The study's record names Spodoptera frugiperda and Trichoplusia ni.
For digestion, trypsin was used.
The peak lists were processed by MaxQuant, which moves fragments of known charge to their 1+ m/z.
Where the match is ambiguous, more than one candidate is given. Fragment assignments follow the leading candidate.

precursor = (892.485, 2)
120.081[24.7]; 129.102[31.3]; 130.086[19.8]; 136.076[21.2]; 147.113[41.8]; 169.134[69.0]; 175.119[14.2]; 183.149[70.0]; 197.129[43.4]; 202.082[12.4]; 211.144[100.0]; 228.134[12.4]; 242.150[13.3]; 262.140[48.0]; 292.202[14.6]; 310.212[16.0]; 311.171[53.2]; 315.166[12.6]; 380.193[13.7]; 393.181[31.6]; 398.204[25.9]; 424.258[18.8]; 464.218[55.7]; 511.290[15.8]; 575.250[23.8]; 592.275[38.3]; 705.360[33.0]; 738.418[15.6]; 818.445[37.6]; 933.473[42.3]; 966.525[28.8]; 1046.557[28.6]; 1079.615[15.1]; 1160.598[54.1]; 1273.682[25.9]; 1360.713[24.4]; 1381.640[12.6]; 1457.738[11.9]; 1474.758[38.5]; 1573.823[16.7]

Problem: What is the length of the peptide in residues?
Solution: 16 residues.

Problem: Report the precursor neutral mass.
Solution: 1782.955 Da, calculated as (m/z − 1.00728) × 2.

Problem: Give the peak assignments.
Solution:
129.10 → y1-18
130.09 → y1-17
147.11 → y1
169.13 → internal PV-28
183.15 → a2
197.13 → internal PV
202.08 → internal NS
211.14 → b2
228.13 → internal LN
242.15 → internal LQ
262.14 → y2
292.20 → b3-18
310.21 → b3
311.17 → internal PVN
315.17 → internal NSL
393.18 → y3
398.20 → internal PVNS
424.26 → b4
464.22 → y4
511.29 → b5
575.25 → y5-17
592.28 → y5
705.36 → y6
738.42 → b7
818.45 → y7
933.47 → y8
966.53 → b9
1046.56 → y9
1079.62 → b10
1160.60 → y10
1273.68 → y11
1360.71 → y12
1457.74 → y13-17
1474.76 → y13
1573.82 → y14

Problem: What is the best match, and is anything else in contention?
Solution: LPVNSLNLDLLQAMDK, probability 99%

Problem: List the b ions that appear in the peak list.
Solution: b2, b3, b4, b5, b7, b9 and b10.

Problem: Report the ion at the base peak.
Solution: For m/z 211.144, the assignment is b2: the first 2 residues (LP), charge 1+.

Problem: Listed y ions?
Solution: y1, y2, y3, y4, y5, y6, y7, y8, y9, y10, y11, y12, y13 and y14.